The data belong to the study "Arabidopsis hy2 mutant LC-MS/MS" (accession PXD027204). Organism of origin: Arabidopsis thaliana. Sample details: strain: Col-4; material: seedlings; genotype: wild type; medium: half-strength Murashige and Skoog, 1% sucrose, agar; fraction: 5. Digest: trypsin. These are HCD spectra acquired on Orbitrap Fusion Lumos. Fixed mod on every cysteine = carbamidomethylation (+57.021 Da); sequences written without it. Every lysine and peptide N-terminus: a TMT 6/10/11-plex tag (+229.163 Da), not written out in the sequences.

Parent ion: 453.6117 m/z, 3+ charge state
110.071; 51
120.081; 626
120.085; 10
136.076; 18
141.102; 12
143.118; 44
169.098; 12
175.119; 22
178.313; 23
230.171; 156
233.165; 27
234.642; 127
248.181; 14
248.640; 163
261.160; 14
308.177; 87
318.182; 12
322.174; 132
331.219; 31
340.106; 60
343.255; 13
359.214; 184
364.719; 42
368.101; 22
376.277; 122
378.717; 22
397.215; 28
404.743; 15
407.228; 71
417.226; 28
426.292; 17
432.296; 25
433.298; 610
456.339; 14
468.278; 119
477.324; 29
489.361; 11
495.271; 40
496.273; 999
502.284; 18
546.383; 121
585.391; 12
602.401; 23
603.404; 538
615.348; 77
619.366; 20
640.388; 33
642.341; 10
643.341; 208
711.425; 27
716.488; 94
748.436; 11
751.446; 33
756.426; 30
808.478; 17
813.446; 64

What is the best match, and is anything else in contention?
EHFLGIGK
Match probability: 99%

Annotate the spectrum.
* 110.071 = imm(H)
* 120.081 = imm(F)
* 230.171 = cleaved tag
* 233.165 = int. FL-CO
* 248.640 = b2++
* 261.160 = int. FL
* 318.182 = int. FLG
* 322.174 = b3++
* 331.219 = a1
* 359.214 = b1
* 376.277 = y1
* 378.717 = b4++
* 407.228 = b5++
* 433.298 = y2
* 468.278 = a2
* 496.273 = b2
* 546.383 = y3
* 585.391 = y4-H2O
* 603.404 = y4
* 615.348 = a3
* 643.341 = b3
* 716.488 = y5
* 756.426 = b4
* 813.446 = b5

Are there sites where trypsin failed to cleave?
No, none.

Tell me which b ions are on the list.
b1, b2, b3, b4 and b5.

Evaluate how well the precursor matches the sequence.
+0.7 ppm, based on a calculated m/z of 453.6114.

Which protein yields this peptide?
MLO-like protein 1 (MLO1, O49621), residues 222 to 229 (other genes whose proteins hold it: 1).